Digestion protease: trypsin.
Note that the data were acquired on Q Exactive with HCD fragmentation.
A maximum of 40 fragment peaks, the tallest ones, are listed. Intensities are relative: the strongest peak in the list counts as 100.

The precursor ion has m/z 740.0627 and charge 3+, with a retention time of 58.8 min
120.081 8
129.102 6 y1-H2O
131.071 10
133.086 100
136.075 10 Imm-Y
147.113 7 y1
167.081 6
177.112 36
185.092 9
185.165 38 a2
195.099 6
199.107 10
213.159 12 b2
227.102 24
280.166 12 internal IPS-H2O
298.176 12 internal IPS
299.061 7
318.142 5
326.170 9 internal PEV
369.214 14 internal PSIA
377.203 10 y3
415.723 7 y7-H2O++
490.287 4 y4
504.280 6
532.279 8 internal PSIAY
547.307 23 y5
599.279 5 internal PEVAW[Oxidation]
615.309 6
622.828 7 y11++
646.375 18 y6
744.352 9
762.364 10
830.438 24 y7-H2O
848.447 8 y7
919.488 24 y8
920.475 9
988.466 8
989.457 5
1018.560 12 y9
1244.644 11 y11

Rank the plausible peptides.
VIPSIAYTEPEVAW[Oxidation]VGLTEK
Confidence in the match: 90%

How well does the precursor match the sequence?
By calculation the m/z is 740.0596, which means an error of +4.2 ppm.